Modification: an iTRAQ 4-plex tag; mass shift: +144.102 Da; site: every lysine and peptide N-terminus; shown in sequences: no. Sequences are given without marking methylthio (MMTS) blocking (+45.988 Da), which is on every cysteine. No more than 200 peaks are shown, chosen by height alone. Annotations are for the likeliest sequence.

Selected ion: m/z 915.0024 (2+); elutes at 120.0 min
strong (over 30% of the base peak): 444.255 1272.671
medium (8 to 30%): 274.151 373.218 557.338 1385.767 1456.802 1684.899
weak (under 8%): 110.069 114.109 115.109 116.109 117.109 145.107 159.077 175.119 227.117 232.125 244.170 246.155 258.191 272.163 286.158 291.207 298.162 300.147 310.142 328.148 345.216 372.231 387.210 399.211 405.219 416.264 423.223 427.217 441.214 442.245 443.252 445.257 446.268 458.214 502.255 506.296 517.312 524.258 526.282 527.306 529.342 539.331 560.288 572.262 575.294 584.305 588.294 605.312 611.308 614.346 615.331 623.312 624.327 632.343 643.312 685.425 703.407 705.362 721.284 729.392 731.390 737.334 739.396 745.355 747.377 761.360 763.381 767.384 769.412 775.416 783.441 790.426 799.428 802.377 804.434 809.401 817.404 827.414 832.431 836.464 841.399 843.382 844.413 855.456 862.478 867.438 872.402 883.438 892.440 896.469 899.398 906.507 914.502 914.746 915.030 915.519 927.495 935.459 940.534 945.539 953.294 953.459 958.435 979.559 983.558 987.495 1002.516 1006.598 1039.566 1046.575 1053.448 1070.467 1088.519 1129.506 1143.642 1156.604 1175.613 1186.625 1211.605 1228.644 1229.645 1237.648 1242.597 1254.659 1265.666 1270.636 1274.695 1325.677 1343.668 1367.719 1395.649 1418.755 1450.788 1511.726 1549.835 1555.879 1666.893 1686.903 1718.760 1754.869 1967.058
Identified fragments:
reporter	114.109
reporter	115.109
reporter	116.109
reporter	117.109
cleaved tag	145.107
int. AS	159.077
y1+	175.119
a1+	246.155
b1+	274.151
int. PET	328.148
b2+	373.218
a3+	416.264
b3+	444.255
b3+ isotope	445.257
y4+	446.268
a4+	529.342
b4-H2O+	539.331
b4+	557.338
y6+	632.343
y7+	731.390
b6+	783.441
prec-NH3++	906.507
y9+	945.539
b8-H2O+	979.559
y10+	1046.575
y11+	1175.613
y12-H2O+	1254.659
y12+	1272.671
y13+	1385.767
y14+	1456.802
b14-H2O+	1549.835
y15+	1555.879
ID: EVALPETITVGELASR [0.98]
Chemical formula: C77[13C]3H137N20[15N]O27 | Monoisotopic mass: 1828.0064 Da | Precursor error: -8.8 ppm | Bond coverage: 11 of 15 | From protein: Translation initiation factor IF-2 (infB, B7J4D4) | Neutral mass: 1827.990 Da | Order not shown by the fragments: I8-T9, G11-E12, L13-S15

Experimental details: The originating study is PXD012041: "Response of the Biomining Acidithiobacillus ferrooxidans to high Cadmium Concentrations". The sample derives from Acidithiobacillus ferrooxidans ATCC 53993. Sample details: strain: ATCC 53993; material: cells; itraq mix: control (114), adapted to 100 mM CdSO4 (115), 60 min shock in 75 mM CdSO4 (116). Digestion enzyme: trypsin. MS used: TripleTOF 5600.